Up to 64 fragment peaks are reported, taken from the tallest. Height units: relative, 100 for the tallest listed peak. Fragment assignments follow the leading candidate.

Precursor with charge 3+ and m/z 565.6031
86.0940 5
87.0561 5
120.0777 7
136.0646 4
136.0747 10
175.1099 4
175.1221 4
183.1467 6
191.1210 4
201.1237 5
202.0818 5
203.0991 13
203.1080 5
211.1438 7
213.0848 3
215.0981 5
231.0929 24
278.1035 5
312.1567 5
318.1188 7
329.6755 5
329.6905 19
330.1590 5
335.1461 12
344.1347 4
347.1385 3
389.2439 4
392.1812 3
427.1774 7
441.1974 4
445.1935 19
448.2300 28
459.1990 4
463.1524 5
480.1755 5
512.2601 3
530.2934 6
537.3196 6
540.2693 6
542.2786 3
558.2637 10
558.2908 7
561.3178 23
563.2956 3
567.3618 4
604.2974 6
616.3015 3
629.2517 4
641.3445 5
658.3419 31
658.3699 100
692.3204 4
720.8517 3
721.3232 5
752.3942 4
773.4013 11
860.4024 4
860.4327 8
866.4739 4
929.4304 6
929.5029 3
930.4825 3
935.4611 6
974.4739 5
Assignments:
  86.09 imm(L/I)
  87.06 imm(N)
  136.07 imm(Y)
  175.12 y1
  202.08 NS internal
  203.10 a2
  211.14 PL internal
  213.08 b2-H2O
  312.16 b3-H2O
  318.12 y2-NH3
  329.69 y5++
  335.15 y2
  392.18 DIY internal
  427.18 b4-H2O
  445.19 b4
  448.23 y3
  480.18 YNSD internal
  540.27 b5-H2O
  561.32 y4
  641.34 y5-NH3
  658.37 y5
  773.40 y6
  860.43 y7
  974.47 y8
Likeliest peptide: TEVDIYNSDPLIC(+57.02)R
Estimated confidence: 0.99
Alternatives: none
Explained intensity: 58% | Bond coverage: 9 of 13 | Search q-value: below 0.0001 | Protein: Monoglyceride lipase (MGLL, Q99685) | Protein's organism: Homo sapiens | Observed mass: 1693.787 Da

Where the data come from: Biological source: Homo sapiens. For digestion, trypsin was used. The instrument in this experiment was TripleTOF 5600.